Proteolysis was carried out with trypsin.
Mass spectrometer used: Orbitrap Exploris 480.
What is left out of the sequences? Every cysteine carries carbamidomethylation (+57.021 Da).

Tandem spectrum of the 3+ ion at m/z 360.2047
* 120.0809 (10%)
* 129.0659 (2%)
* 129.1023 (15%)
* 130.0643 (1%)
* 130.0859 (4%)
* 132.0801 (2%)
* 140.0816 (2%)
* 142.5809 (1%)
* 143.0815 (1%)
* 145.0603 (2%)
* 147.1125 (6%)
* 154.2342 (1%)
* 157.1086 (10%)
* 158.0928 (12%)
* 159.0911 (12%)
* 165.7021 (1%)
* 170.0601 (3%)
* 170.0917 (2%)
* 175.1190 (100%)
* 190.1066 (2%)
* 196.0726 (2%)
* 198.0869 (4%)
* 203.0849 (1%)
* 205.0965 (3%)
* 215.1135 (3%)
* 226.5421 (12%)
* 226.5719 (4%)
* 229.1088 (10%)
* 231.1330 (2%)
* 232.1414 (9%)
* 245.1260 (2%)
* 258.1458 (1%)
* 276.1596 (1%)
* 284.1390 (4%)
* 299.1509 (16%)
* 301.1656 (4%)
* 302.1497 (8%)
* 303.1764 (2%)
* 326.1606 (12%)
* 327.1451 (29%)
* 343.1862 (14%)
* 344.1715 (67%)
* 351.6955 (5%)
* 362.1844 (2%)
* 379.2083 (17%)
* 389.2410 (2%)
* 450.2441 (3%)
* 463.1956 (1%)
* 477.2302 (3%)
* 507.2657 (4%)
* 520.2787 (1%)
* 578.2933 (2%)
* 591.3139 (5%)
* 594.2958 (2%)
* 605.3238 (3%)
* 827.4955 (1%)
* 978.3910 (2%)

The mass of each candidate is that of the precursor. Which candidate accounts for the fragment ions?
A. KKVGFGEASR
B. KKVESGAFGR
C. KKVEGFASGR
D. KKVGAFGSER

Candidate B, KKVESGAFGR.

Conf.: confident
Peaks accounted for:
175.1190,y(1)
379.2083,y(3)
129.1023,b(2)^2
158.0928,y(1)-NH3
157.1086,y(1)-H2O
120.0809,Imm-F
232.1414,y(2)
507.2657,y(5)
450.2441,y(4)
215.1135,y(2)-NH3
362.1844,y(3)-NH3
594.2958,y(6)
190.1066,y(3)^2